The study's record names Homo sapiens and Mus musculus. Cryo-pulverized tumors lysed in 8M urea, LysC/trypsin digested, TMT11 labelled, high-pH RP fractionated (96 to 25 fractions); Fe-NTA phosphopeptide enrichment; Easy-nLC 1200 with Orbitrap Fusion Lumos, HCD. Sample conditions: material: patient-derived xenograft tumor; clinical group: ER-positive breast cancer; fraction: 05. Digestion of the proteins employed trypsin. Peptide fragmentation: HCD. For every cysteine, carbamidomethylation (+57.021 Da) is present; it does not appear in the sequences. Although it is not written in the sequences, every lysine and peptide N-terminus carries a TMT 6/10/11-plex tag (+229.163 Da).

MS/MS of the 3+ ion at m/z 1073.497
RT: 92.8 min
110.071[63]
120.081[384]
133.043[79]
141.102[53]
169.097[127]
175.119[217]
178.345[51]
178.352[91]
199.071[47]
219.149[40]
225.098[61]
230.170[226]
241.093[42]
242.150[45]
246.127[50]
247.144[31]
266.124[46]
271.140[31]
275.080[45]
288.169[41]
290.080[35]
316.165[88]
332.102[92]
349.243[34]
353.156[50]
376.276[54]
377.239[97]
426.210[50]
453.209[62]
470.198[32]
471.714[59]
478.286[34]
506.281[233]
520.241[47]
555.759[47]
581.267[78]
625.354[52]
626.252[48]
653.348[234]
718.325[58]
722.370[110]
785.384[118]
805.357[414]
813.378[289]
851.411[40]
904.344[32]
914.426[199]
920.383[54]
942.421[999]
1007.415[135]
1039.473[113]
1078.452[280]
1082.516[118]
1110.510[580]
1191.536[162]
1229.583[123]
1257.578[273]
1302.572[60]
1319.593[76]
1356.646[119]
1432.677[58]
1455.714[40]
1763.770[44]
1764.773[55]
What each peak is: 110.071 = immonium H, 120.081 = immonium F, 133.043 = immonium C(cam), 141.102 = internal PA-CO, 169.097 = internal PA, 175.119 = y1, 219.149 = internal FV-CO, 225.098 = internal SH, 230.170 = tag ion, 242.150 = internal LQ, 247.144 = internal FV, 266.124 = internal HQ, 271.140 = internal VGN, 275.080 = internal NC, 290.080 = internal CE, 316.165 = internal PAF, 332.102 = internal GNC, 349.243 = a1, 353.156 = internal SHQ, 377.239 = b1, 453.209 = y3, 478.286 = a2, 506.281 = b2, 581.267 = y4, 625.354 = a3, 653.348 = b3, 718.325 = y5, 785.384 = a4, 805.357 = y6, 813.378 = b4, 914.426 = a5, 920.383 = y7, 942.421 = b5, 1007.415 = y8, 1039.473 = b6, 1078.452 = y9, 1082.516 = a7, 1110.510 = b7, 1191.536 = y10, 1229.583 = a8, 1257.578 = b8, 1302.572 = y11-NH3, 1319.593 = y11, 1356.646 = b9, 1432.677 = y12, 1455.714 = b10, 1763.770 = y15, 1764.773 = y15 13C
Shortlist:
* FEFCEPAFVVGNCLQIASDSHQYDR, probability 0.99
PTMs: only the fixed ones
Formula: C139[13C]4H209N36[15N]O44S2
Monoisotopic mass: 3217.4800 Da
Share of listed intensity explained: 89%
Backbone bonds with an ion: 21 of 24
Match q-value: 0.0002
Observed mass: 3217.469 Da